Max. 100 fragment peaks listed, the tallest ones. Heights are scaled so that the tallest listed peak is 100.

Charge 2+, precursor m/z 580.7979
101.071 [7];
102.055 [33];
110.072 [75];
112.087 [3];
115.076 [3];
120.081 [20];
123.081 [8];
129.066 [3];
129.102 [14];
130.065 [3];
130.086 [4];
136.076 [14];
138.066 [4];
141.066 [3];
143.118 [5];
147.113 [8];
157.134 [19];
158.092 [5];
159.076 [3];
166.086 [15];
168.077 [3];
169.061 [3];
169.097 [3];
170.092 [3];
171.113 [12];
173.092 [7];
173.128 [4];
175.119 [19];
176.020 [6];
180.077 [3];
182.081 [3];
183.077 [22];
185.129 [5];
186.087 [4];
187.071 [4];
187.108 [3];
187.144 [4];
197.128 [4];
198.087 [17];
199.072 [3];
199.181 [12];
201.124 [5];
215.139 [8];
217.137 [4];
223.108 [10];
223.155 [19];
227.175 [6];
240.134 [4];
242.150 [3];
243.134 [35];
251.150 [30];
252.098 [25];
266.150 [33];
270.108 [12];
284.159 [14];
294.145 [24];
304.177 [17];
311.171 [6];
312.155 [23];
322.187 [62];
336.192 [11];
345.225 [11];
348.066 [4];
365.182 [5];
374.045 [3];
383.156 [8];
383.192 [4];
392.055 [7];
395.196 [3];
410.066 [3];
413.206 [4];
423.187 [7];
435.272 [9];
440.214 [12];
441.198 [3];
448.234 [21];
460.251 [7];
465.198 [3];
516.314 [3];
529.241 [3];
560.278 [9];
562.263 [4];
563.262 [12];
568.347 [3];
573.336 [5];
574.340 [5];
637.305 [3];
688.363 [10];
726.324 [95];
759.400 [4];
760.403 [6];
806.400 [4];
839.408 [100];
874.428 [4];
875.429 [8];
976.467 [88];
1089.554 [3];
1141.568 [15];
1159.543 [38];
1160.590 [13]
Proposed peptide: ALHLYDC[Carbamidomethyl]LR
Confidence in the match: confident, 99%
Monoisotopic mass: 1159.5808 Da; Precursor error: +0.4 ppm; Intensity explained: 47%; Bonds covered: 7 of 8; Measured neutral mass: 1159.581 Da
Ions assigned:
* 839.408 = y6
* 726.324 = y5
* 976.467 = y7
* 110.072 = imm H
* 322.187 = b3
* 251.150 = internal LH
* 448.234 = y3
* 223.155 = internal LH-CO
* 157.134 = a2
* 175.119 = y1
* 304.177 = b3-H2O
* 136.076 = imm Y
* 1160.590 = parent
* 563.262 = y4
* 435.272 = b4
* 158.092 = y1-NH3
* 185.129 = b2
* 1089.554 = y8
* 112.087 = imm R-NH3
* 529.241 = internal HLYD

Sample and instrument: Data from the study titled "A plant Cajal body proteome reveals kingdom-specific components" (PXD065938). Organism of origin: Nicotiana benthamiana. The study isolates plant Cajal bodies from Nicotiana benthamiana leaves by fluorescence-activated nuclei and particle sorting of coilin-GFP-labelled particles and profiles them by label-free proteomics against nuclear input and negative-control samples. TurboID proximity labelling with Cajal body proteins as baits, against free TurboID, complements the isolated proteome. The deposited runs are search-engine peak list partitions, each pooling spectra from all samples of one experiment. Recorded for this sample: material: leaf; extract: streptavidin-enriched biotinylated proteins; treatment: biotin labelling; method: Q Exactive HF, top7; pooled peak list. The protein sample was treated with trypsin for digestion. The software merged each recognised isotope cluster into one peak at charge 1.